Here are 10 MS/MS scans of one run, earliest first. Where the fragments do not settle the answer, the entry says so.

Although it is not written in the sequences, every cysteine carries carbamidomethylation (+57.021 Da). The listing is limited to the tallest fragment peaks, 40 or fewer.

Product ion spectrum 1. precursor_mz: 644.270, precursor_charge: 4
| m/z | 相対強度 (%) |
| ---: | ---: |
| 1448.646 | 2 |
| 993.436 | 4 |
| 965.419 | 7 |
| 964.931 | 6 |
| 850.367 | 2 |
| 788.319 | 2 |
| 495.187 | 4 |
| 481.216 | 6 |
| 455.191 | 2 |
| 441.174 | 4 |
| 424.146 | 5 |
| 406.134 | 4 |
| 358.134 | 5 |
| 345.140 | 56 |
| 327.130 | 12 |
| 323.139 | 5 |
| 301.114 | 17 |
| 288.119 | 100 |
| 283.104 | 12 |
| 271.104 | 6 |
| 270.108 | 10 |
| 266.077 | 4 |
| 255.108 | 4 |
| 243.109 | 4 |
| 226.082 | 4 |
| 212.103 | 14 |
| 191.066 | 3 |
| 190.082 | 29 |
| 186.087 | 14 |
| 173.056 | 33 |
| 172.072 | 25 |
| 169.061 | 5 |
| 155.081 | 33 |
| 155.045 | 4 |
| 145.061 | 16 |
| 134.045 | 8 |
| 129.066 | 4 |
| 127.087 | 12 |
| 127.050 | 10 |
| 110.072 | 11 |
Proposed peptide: DGQGTAGGHGSGGGQRPGGGHGSGGGQGPGD isolated at M+1 [tentative, 50%] / DGQGTAGGHGSGGGQ(+0.98)RPGGGHGSGGGQGPGD [speculative, 30%] / DGQGTAGGHGSGGGQRPGGGHGSGGGQ(+0.98)GPGD [speculative, 10%]
Peak identities for the first candidate: imm(H) (110.07); int PG-28 (127.09); int AG (129.07); y(1) (134.05); a(2) (145.06); b(2)-18 (155.05); int PG (155.08); int GGG (172.07); b(2) (173.06); int GQ (186.09); y(2) (191.07); int PGG (212.10); int GQG (243.11); y(3)-18 (270.11); b(3)-18 (283.10); y(3) (288.12); b(3) (301.11); y(4)-18 (327.13); y(4) (345.14); b(4) (358.13); b(5)-18 (441.17); y(5)-18 (455.19); y(10) (788.32); b(23)^2 (965.42)

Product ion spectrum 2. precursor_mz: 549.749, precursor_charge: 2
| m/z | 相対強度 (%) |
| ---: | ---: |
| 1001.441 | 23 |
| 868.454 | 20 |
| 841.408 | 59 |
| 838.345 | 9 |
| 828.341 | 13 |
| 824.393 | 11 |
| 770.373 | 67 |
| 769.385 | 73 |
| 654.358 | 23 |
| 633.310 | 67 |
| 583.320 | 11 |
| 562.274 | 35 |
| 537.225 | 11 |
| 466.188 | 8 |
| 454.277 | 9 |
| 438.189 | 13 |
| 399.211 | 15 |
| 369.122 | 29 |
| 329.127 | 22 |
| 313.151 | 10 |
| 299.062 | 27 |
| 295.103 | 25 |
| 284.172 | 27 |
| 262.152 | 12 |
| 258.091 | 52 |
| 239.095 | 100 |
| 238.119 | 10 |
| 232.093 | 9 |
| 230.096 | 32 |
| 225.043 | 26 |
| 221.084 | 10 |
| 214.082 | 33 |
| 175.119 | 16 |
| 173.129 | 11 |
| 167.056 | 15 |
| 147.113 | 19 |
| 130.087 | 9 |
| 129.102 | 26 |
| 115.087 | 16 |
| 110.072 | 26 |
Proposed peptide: PCAHAYHSR [firm, 99%]
PTMs: only the fixed ones
Cleavages seen: 8 of 8
Stretches of unproven order: none
Peak identities: imm(H) (110.07); y(1) (175.12); a(2) (230.10); b(2) (258.09); y(2) (262.15); b(3) (329.13); y(3) (399.21); b(4) (466.19); b(5) (537.23); y(4) (562.27); y(5) (633.31); y(6) (770.37); y(7) (841.41); y(8) (1001.44)

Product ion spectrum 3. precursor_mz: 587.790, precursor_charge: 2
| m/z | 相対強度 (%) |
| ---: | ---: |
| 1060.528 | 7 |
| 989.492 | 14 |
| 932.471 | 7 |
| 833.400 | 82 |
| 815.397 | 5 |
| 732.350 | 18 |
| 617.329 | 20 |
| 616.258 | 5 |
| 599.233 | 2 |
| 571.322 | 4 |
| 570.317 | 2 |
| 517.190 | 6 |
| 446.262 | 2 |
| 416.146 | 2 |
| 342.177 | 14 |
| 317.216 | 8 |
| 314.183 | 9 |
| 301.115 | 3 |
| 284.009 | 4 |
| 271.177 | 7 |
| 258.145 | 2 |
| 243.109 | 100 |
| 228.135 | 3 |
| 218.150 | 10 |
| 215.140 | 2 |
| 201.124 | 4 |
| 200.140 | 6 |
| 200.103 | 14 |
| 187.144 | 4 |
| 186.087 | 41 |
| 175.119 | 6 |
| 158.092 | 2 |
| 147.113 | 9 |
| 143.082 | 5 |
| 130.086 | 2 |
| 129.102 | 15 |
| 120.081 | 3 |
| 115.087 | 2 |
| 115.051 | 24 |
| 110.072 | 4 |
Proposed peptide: (+43.01)-AAGVTDGNEVAK [firm, 99%]
PTMs: carbamylation on the N-terminus
Cleavages seen: 10 of 11
Stretches of unproven order: G7-N8
Peak identities: b(1) (115.05); y(1)-18 (129.10); y(1)-17 (130.09); y(1) (147.11); a(2) (158.09); b(2) (186.09); y(2)-18 (200.14); y(2)-17 (201.12); y(2) (218.15); int AGV (228.14); b(3) (243.11); int GVT (258.15); int GNE (301.12); a(4) (314.18); y(3) (317.22); b(4) (342.18); y(4) (446.26); y(6) (617.33); y(7) (732.35); y(8)-18 (815.40); y(8) (833.40); y(9) (932.47); y(10) (989.49); y(11) (1060.53)

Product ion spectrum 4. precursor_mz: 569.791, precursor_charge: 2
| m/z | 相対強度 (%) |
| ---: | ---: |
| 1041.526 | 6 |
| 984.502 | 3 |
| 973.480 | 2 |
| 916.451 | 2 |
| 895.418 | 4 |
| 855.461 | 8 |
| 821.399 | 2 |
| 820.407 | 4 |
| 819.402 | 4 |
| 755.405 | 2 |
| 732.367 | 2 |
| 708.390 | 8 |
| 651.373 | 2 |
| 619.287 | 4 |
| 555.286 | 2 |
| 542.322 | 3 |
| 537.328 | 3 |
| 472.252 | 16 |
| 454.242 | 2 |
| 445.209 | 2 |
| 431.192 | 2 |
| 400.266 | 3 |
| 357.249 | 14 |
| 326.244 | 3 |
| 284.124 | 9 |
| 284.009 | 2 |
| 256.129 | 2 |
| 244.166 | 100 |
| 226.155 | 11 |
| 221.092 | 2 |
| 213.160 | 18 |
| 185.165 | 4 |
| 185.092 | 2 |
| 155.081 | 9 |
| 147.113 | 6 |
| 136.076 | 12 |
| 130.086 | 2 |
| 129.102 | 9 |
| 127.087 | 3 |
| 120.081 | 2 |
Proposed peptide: PGEFGNHRPK [firm, 99%]
PTMs: none
Cleavages seen: 9 of 9
Stretches of unproven order: none
Peak identities: imm(F) (120.08); a(2) (127.09); y(1)-18 (129.10); y(1)-17 (130.09); y(1) (147.11); b(2) (155.08); y(2)-18 (226.16); y(2) (244.17); a(3) (256.13); b(3) (284.12); y(3) (400.27); b(4) (431.19); y(4) (537.33); y(5) (651.37); y(6) (708.39); y(7) (855.46); b(8) (895.42); y(8) (984.50); y(9) (1041.53)

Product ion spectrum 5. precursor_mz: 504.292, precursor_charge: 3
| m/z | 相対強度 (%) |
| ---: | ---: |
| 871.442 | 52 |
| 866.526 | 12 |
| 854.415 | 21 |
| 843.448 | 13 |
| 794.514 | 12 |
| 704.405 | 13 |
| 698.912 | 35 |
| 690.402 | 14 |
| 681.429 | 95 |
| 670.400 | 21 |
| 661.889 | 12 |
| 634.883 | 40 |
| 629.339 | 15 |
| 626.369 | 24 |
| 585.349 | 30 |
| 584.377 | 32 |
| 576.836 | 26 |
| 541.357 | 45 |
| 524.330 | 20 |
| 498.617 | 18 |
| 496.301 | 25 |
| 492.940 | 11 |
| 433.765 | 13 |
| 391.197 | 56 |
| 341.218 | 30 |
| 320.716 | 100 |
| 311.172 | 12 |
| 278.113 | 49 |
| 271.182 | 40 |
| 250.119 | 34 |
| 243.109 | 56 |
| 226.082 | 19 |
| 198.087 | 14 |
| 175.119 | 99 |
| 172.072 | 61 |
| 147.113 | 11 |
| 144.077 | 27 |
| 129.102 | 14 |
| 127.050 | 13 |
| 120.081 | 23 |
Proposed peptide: NGAVFRPEVPLRR [firm, 99%]
PTMs: none
Cleavages seen: 8 of 12
Stretches of unproven order: F5-R6, P7-E8, P10-R12
Peak identities: imm(F) (120.08); a(2) (144.08); b(2) (172.07); y(1) (175.12); b(3)-17 (226.08); b(3) (243.11); y(4)^2 (271.18); y(5)^2 (320.72); y(7)^2 (433.77); precursor-17^3 (498.62); y(4)-17 (524.33); y(4) (541.36); y(9)-17^2 (576.84); y(9)^2 (585.35); y(10)-17^2 (626.37); y(10)^2 (634.88); y(11)-17^2 (661.89); y(11)^2 (670.40); y(12)-17^2 (690.40); y(12)^2 (698.91); a(8) (843.45); b(8)-17 (854.42); y(7) (866.53); b(8) (871.44)

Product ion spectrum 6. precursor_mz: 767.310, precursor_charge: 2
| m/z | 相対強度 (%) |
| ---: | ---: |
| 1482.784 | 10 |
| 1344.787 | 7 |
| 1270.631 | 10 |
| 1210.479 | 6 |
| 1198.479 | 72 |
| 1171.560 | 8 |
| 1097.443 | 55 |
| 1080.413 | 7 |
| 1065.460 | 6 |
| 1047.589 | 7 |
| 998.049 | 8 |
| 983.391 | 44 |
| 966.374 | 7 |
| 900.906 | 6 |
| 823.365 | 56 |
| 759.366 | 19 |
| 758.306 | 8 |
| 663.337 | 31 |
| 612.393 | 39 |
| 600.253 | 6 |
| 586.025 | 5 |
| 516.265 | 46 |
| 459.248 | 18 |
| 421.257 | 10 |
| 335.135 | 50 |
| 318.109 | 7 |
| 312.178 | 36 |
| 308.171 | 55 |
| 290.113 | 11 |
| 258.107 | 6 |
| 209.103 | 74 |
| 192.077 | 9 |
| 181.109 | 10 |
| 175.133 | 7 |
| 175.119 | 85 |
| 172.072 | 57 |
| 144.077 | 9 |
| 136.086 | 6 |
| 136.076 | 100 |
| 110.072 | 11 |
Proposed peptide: NGYTNCCFGFHR isolated at M+1 [good, 90%]
PTMs: only the fixed ones
Cleavages seen: 10 of 11
Stretches of unproven order: N1-G2
Peak identities: imm(H) (110.07); imm(Y) (136.08); a(2) (144.08); b(2) (172.07); y(1) (175.12); y(2) (312.18); b(3)-17 (318.11); b(3) (335.14); y(3) (459.25); y(4) (516.27); y(5) (663.34); precursor-17^2 (758.31); y(6) (823.37); y(7)-17 (966.37); y(7) (983.39); y(8)-17 (1080.41); y(8) (1097.44); y(9) (1198.48)

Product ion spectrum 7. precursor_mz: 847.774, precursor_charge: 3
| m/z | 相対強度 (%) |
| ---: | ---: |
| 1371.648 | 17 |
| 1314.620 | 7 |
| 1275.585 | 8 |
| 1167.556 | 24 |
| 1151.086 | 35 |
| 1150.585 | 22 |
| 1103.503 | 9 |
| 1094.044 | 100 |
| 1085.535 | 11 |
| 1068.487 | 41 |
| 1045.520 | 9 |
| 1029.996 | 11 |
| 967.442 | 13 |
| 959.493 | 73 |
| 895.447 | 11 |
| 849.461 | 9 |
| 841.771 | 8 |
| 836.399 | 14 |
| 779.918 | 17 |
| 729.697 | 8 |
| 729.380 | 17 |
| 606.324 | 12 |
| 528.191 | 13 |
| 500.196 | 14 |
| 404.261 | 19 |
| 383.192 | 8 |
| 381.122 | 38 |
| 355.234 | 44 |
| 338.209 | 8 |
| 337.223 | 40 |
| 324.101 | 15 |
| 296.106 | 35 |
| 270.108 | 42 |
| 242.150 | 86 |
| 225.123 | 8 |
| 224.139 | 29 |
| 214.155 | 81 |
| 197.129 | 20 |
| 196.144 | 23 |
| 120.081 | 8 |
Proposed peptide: QILPGDPFDNSSRPSQVVAETRK [good, 90%]
PTMs: none
Cleavages seen: 6 of 22
Stretches of unproven order: Q1-I2, G5-D6, P7-D9, N10-E20, T21-K23
Peak identities: imm(F) (120.08); a(2) (214.16); b(2)-18 (224.14); b(2)-17 (225.12); b(2) (242.15); int PGD (270.11); b(3)-18 (337.22); b(3)-17 (338.21); b(3) (355.23); int LPGD (383.19); y(3) (404.26); b(6)-18 (606.32); y(20)^3 (729.70); y(14)^2 (779.92); precursor-18^3 (841.77); y(17)^2 (959.49); y(19)^2 (1045.52); y(20)-17^2 (1085.54); y(20)^2 (1094.04); y(21)^2 (1150.59); y(21)^2 M+1 (1151.09)
Another precursor seems to contribute: CYGFVTMSTAEEATK, charge 2, m/z 847.87; its peaks: b(2) (324.10); b(3) (381.12); b(4) (528.19); y(8) (836.40); y(9) (967.44); y(10) (1068.49); y(11) (1167.56); y(12) (1314.62); y(13) (1371.65)

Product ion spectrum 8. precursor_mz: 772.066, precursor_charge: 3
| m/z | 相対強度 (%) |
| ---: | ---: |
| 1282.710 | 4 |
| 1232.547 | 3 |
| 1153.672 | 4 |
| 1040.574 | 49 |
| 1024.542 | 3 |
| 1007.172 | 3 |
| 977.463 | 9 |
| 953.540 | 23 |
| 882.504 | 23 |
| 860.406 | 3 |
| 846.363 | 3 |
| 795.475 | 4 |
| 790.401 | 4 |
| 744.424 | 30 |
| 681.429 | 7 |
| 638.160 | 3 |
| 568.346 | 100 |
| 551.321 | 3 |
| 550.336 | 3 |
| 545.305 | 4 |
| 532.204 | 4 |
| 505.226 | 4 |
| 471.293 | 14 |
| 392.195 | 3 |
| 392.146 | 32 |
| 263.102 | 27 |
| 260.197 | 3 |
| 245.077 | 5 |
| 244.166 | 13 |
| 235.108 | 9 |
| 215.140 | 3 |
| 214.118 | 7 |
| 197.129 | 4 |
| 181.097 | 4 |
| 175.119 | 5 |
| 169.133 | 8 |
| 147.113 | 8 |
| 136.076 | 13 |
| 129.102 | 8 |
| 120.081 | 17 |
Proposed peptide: (+42.01)-IQDRSKFDELSASNLPPNLK [good, 90%]
PTMs: acetylation on the N-terminus
Cleavages seen: 10 of 19
Stretches of unproven order: I1-D8, E9-L10, P17-N18
Peak identities: imm(F) (120.08); y(1)-18 (129.10); y(1) (147.11); int FD-28 (235.11); int DE (245.08); y(2) (260.20); int FD (263.10); int FDE (392.15); y(4) (471.29); int FDEL (505.23); y(5)-17 (551.32); y(5) (568.35); y(6) (681.43); y(7) (795.48); y(8) (882.50); y(9) (953.54); y(10) (1040.57); y(12) (1282.71)

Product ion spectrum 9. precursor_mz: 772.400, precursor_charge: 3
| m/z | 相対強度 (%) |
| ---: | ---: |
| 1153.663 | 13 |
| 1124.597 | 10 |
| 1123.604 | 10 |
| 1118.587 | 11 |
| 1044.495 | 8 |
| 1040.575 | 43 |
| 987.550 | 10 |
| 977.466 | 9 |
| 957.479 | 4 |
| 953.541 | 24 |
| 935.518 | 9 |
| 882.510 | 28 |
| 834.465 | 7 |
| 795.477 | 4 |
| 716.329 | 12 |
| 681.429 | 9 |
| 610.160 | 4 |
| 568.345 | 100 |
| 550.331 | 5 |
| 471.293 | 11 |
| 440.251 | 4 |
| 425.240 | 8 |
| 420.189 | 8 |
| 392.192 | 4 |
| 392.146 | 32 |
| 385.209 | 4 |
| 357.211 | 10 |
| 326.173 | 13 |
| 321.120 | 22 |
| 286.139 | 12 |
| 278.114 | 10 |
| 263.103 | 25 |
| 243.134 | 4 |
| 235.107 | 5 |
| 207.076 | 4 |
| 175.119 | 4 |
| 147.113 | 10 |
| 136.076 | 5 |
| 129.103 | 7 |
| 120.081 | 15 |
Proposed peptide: (+43.01)-IQDRSKFDELSASNLPPNLK [good, 90%]
PTMs: carbamylation on the N-terminus
Cleavages seen: 9 of 19
Stretches of unproven order: I1-E9, P17-L19
Peak identities: imm(F) (120.08); a(1) (129.10); y(1) (147.11); int FD-28 (235.11); int EL (243.13); int FD (263.10); y(3)-17 (357.21); int FDE (392.15); y(4) (471.29); y(5) (568.35); y(6) (681.43); y(7) (795.48); y(8) (882.51); y(9) (953.54); y(10) (1040.58); y(11) (1153.66)

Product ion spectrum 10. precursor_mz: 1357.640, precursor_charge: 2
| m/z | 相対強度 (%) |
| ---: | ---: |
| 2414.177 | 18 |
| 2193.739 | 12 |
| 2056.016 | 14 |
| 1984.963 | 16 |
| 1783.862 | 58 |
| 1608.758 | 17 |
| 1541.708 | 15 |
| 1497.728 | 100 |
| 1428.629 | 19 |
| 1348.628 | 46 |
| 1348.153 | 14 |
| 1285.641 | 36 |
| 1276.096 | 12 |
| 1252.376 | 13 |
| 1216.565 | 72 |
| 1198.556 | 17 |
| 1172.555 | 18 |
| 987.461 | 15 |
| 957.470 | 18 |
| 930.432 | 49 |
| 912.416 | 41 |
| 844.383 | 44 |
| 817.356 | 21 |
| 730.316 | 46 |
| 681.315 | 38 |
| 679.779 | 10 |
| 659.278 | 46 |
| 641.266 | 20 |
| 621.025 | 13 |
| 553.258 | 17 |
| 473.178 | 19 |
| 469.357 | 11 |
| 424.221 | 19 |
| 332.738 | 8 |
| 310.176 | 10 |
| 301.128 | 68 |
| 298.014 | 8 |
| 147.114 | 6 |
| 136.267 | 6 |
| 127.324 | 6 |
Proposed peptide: YHGDSVASLGTQPDLGSALYQENYK isolated at M+1 [good, 90%]
PTMs: none
Cleavages seen: 17 of 24
Stretches of unproven order: Y1-H2, G3-D4, S5-V6, T11-Q12, P13-D14, G16-A18
Peak identities: y(1) (147.11); b(2) (301.13); y(2) (310.18); y(3) (424.22); b(4) (473.18); y(4) (553.26); b(6)-18 (641.27); b(6) (659.28); y(5) (681.32); b(7) (730.32); b(8) (817.36); y(6) (844.38); b(9)-18 (912.42); b(9) (930.43); y(7) (957.47); b(10) (987.46); y(10) (1172.56); b(12)-18 (1198.56); b(12) (1216.57); y(11) (1285.64); precursor-18^2 (1348.15); precursor-17^2 (1348.63); b(14) (1428.63); y(13) (1497.73); b(15) (1541.71); y(14)-17 (1608.76); y(16) (1783.86)

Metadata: Source species: Homo sapiens. The sample: strain: HEK293T; material: cells; method: Q Exactive, data-dependent MS/MS. The fragments were produced by HCD.